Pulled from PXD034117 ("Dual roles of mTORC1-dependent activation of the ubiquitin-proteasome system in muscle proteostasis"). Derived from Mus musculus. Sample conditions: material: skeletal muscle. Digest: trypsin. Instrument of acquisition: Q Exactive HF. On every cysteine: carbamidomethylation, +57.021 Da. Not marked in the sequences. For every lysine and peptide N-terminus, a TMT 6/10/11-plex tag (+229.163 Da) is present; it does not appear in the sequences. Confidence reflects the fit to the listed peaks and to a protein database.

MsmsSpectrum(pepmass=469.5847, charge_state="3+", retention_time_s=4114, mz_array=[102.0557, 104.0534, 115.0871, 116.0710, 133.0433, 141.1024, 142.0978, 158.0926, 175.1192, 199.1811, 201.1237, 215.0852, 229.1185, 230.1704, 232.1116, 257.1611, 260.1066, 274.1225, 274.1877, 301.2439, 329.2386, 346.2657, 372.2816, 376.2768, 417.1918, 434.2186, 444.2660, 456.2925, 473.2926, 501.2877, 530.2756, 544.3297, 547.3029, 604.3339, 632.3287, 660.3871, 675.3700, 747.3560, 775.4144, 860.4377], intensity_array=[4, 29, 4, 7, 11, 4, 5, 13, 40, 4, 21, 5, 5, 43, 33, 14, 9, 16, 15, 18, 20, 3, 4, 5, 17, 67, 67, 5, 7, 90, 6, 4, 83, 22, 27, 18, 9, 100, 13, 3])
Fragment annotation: [(747.3560, "b5"), (501.2877, "b3"), (547.3029, "y4"), (434.2186, "y3"), (444.2660, "b2"), (230.1704, "whole tag"), (175.1192, "y1"), (232.1116, "int. CV-CO"), (104.0534, "immonium M"), (632.3287, "b4"), (604.3339, "a4"), (201.1237, "int. DI-CO"), (329.2386, "b1"), (301.2439, "a1"), (660.3871, "y5"), (417.1918, "y3-NH3"), (274.1225, "int. LC"), (274.1877, "y2"), (257.1611, "y2-NH3"), (158.0926, "y1-NH3"), (775.4144, "y6"), (133.0433, "immonium C(cam)"), (260.1066, "int. CV"), (473.2926, "a3"), (530.2756, "y4-NH3"), (229.1185, "int. DI"), (860.4377, "b6")]
Rank 1: VDGMDILCVR
Assignment confidence: 0.99
Runners-up: none in contention
Mods: only the fixed ones
Error: +4.4 ppm
Bond coverage: 9 of 9
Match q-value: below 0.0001
Protein: Pyruvate dehydrogenase E1 component subunit alpha, somatic form, mitochondrial (Pdha1, P35486)
Residues whose order the peaks leave open: none